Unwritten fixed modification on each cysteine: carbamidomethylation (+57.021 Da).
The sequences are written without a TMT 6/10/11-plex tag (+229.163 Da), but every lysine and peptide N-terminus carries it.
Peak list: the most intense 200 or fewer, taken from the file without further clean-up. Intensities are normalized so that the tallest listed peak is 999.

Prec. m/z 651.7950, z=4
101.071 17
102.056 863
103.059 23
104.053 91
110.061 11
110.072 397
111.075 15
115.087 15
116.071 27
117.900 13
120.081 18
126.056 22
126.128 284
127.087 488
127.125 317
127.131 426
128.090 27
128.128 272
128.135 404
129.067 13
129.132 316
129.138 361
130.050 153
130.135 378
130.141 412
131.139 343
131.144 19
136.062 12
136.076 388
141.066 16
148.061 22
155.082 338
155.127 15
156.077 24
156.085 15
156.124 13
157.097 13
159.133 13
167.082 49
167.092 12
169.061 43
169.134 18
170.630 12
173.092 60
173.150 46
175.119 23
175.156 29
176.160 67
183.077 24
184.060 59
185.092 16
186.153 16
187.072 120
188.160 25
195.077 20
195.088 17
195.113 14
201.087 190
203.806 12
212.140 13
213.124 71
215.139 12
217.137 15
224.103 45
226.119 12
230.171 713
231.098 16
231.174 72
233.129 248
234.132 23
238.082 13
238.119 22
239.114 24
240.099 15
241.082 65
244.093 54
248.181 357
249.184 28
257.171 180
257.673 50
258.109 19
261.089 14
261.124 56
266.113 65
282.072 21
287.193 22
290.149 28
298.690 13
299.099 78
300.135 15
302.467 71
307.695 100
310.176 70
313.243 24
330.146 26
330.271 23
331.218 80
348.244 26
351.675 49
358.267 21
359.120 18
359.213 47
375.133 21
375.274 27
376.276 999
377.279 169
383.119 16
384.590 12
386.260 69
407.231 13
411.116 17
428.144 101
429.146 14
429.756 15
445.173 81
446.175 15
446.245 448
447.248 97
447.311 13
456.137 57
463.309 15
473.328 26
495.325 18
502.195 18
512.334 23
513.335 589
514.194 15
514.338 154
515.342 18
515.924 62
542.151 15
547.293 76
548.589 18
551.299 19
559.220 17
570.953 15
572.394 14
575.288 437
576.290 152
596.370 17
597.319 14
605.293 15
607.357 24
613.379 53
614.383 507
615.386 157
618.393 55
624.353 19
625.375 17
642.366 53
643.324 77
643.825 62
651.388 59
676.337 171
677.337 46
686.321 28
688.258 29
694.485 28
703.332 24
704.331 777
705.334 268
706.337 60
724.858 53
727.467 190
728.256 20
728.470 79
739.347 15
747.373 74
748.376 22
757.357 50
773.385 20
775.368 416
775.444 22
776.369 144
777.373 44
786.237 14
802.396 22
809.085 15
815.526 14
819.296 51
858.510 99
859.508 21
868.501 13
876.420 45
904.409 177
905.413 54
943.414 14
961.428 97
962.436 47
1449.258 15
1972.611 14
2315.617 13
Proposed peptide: TDEEAEGPYS(+79.97)DNEMLTHK
Confidence: confident
Formula: C101[13C]8H169N24[15N]2O43PS; Error: +0.2 ppm; Protein match: Receptor expression-enhancing protein 3 (REEP3, Q6NUK4); Residues the ladder does not order: P8-D11, N12-E13
Peak assignments: 102.056 imm E, 103.059 imm E isotope, 104.053 imm M, 110.072 imm H, 111.075 imm H isotope, 126.128 reporter, 127.087 internal-GP-CO, 127.125 reporter, 127.131 reporter, 128.090 internal-GP-CO isotope, 128.128 reporter, 128.135 reporter, 129.132 reporter, 129.138 reporter, 130.135 reporter, 130.141 reporter, 131.139 reporter, 131.144 reporter, 136.076 imm Y, 155.082 internal-GP, 156.085 internal-GP isotope, 169.061 internal-EG-H2O, 173.092 internal-EA-CO, 183.077 internal-EA-H2O, 187.072 internal-EG, 201.087 internal-EA, 215.139 internal-LT, 230.171 whole tag, 231.174 whole tag isotope, 233.129 internal-PY-CO, 234.132 internal-PY-CO isotope, 239.114 internal-TH, 240.099 internal-AEG-H2O, 244.093 internal-NE, 257.171 y2 2+, 257.673 y2 2+ isotope, 258.109 internal-AEG, 261.089 internal-EM, 261.124 internal-PY, 298.690 y3-H2O 2+, 307.695 y3 2+, 331.218 b1, 358.267 y1-H2O, 359.120 internal-DNE, 375.133 internal-NEM, 376.276 y1, 377.279 y1 isotope, 429.756 y5 2+, 446.245 b2, 447.248 b2 isotope, 495.325 y2-H2O, 513.335 y2, 514.338 y2 isotope, 515.342 y2 2nd isotope, 547.293 a3, 548.589 y11 3+, 551.299 y7 2+, 575.288 b3, 576.290 b3 isotope, 596.370 y3-H2O, 614.383 y3, 615.386 y3 isotope, 643.324 y9-H3PO4 2+, 643.825 y9-H3PO4 2+ isotope, 676.337 a4, 677.337 a4 isotope, 686.321 b4-H2O, 704.331 b4, 705.334 b4 isotope, 706.337 b4 2nd isotope, 724.858 y10-H3PO4 2+, 727.467 y4, 728.470 y4 isotope, 747.373 a5, 748.376 a5 isotope, 757.357 b5-H2O, 773.385 y11-H3PO4 2+, 775.368 b5, 776.369 b5 isotope, 777.373 b5 2nd isotope, 786.237 internal-PYS(+79.97)DNE, 858.510 y5, 859.508 y5 isotope, 876.420 a6, 904.409 b6, 905.413 b6 isotope, 943.414 b7-H2O, 961.428 b7, 962.436 b7 isotope

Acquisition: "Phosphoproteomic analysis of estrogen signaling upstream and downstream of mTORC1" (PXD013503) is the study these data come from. Organism(s): Homo sapiens. Which instrument? Q Exactive.